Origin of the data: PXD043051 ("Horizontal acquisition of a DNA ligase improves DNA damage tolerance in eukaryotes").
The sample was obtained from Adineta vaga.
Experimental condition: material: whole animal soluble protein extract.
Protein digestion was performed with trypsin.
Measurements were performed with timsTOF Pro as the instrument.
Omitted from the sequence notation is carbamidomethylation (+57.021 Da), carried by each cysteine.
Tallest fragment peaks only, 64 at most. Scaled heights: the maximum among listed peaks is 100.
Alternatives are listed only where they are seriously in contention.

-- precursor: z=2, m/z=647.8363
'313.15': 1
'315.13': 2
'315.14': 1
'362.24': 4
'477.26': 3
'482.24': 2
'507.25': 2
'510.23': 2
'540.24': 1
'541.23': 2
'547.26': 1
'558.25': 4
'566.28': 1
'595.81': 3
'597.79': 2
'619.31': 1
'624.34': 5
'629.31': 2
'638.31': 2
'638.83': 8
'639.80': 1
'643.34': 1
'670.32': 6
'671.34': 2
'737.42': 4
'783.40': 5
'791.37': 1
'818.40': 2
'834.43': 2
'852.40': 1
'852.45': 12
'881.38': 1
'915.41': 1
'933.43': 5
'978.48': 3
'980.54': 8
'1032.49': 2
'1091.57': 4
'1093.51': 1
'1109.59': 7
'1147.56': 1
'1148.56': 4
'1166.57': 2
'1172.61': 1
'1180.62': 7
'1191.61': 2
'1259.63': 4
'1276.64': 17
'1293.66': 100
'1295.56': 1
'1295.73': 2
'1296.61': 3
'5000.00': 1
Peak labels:
362.24  y3
477.26  y4
624.34  y5
737.42  y6
852.45  y7
980.54  y8
1109.59  y9
1180.62  y10
315.13  b3
558.25  b5
671.34  b6
818.40  b7
933.43  b8
1148.56  b10
834.43  y7-H2O
1091.57  y9-H2O
540.24  b5-H2O
541.23  b5-NH3
643.34  a6
638.83  p-H2O++
Best hit: NAEKDIFDSKK (99%)
Formula: C56H91N15O20 | Monoisotopic mass: 1293.6565 Da | Explained intensity: 33% | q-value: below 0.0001 | Residues the ladder does not order: S9-K10